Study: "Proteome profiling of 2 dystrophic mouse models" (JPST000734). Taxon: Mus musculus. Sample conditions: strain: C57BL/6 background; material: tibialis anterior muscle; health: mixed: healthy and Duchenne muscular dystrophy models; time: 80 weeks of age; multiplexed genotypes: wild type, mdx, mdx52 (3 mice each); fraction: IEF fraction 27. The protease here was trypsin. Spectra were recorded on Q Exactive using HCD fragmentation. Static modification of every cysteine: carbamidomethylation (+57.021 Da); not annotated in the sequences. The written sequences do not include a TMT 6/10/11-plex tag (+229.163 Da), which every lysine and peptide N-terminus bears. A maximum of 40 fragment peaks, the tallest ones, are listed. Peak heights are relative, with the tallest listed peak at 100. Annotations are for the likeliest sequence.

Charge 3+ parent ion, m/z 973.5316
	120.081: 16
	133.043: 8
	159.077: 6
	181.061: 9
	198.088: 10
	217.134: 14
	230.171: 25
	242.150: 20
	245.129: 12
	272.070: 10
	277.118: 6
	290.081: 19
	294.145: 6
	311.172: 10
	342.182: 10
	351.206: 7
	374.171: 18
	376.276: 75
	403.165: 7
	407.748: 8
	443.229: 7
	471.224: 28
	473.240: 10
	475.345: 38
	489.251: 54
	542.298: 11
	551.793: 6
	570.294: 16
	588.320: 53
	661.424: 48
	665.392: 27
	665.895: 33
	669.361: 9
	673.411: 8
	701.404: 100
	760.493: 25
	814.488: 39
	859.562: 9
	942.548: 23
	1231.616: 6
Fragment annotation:
ion	m/z
y1	376.276
y2	475.345
y3	661.424
y4	760.493
y5	859.562
y9²⁺	665.392
b3	489.251
b4	588.320
b5	701.404
b6	814.488
b7	942.548
b9	1231.616
a5	673.411
int GT	159.077
int PF-CO	217.134
int LQ	242.150
int PF	245.129
int CE-H2O	272.070
int FE	277.118
int CE	290.081
int PPF	342.182
int PFE	374.171
int CEI	403.165
int TPPF	443.229
int PPFE	471.224
int PFEV	473.240
int PPFEV	570.294
int PPFEVV	669.361
immonium F	120.081
immonium C(cam)	133.043
whole tag	230.171
y9²⁺ iso1	665.895
Peptide matches:
#1 GSDVILQCEISGTPPFEVVWVK: 0.99
Theoretical neutral mass: 2917.5665 Da; Precursor error: +2.2 ppm; Matched intensity: 92%; Bond coverage: 12 of 21; Protein: Titin (Ttn, A2ASS6); Protein positions: 7360-7381; Protein's organism: Mus musculus; Precursor neutral mass: 2917.573 Da; Order taken from the database: G1-D3, C8-E9, I10-T13, P14-E17